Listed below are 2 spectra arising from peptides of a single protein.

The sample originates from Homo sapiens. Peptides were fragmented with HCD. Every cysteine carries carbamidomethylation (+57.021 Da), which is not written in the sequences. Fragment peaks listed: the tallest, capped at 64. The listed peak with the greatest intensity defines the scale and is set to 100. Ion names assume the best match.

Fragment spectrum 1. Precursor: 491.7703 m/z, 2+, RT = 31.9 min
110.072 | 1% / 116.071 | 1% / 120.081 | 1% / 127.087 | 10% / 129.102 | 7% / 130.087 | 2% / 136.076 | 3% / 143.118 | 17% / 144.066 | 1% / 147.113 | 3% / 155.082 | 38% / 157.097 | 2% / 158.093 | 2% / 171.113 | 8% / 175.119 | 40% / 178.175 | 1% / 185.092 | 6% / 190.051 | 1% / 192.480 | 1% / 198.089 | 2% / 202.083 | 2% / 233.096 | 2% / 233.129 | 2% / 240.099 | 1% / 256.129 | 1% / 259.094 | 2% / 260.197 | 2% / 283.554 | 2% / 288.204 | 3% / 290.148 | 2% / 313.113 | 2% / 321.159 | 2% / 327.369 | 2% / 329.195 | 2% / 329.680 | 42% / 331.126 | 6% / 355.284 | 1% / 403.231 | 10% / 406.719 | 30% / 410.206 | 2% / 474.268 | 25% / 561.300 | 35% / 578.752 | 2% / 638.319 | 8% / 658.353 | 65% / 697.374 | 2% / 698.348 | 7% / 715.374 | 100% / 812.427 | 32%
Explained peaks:
715.37	y7
658.35	y6
329.68	y6²⁺
175.12	y1
155.08	int. PG
561.30	y5
812.43	y8
406.72	y8²⁺
474.27	y4
143.12	a2
127.09	int. PG-CO
403.23	y3
171.11	b2
698.35	y7-NH3
185.09	int. PS
157.10	int. PS-CO
410.21	int. PGPSA
290.15	y2
158.09	y1-NH3
256.13	int. PSA
Hits:
#1 VAPGPSALDR 0.99

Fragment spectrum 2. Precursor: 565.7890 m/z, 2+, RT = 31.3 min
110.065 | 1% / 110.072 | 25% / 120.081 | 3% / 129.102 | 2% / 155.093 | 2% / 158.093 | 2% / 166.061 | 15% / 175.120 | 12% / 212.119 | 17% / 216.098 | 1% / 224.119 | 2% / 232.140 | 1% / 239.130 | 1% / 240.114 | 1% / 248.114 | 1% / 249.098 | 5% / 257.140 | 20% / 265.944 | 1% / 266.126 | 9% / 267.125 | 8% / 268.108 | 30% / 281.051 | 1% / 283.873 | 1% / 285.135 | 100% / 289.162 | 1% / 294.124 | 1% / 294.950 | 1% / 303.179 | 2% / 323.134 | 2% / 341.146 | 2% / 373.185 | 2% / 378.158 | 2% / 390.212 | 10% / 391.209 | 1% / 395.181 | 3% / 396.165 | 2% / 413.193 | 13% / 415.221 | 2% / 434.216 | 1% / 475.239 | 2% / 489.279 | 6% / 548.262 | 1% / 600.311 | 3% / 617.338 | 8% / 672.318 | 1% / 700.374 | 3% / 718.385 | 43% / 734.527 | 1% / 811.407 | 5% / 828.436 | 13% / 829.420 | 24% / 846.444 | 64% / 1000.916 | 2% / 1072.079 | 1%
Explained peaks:
285.14	b2
846.44	y7
718.39	y6
110.07	Imm-H
829.42	y7-NH3
257.14	a2
413.19	b3
828.44	y7-H2O
175.12	y1
390.21	y3
266.13	int. HQ
617.34	y5
267.13	b2-H2O
489.28	y4
700.37	y6-H2O
600.31	y5-NH3
395.18	b3-H2O
120.08	Imm-F
158.09	y1-NH3
396.17	b3-NH3
303.18	y2
373.19	y3-NH3
216.10	int. SQ
Hits:
#1 FHQTQVSQR 0.99

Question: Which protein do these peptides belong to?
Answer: FAST kinase domain-containing protein 4 (TBRG4, Q969Z0).

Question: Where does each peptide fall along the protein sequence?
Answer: FHQTQVSQR (307-315), VAPGPSALDR (478-487).

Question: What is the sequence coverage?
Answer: Coverage 3% (19/631 residues).